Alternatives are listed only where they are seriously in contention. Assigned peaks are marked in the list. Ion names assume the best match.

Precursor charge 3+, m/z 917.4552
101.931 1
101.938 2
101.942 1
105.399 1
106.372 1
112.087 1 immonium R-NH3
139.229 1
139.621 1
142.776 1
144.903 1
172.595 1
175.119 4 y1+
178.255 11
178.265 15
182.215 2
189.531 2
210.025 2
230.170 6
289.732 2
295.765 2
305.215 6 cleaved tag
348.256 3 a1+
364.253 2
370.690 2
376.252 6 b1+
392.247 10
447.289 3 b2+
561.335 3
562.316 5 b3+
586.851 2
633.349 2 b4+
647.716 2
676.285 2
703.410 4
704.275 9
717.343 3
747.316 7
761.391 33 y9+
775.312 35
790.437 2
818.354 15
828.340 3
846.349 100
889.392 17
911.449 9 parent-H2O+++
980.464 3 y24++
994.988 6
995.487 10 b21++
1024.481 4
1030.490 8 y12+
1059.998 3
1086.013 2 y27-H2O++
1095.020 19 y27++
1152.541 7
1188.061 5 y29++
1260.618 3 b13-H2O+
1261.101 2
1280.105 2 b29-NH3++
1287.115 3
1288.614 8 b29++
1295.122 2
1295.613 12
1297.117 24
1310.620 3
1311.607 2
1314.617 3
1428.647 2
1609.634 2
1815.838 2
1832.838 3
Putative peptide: [TMTpro]-AAN[Deamidated]AASGAGGSSAAAGSRPGDGGSLGSGAR
Estimated probability: 0.30
Other contenders: nothing close
Observed mass: 2749.344 Da

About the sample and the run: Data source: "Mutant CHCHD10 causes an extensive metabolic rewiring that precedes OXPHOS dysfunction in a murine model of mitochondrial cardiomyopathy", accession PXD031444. Source organism: Mus musculus. Experimental condition: material: heart. The peptides come from proteins digested with trypsin. The spectra come from Orbitrap Fusion Lumos, and fragmentation was by HCD.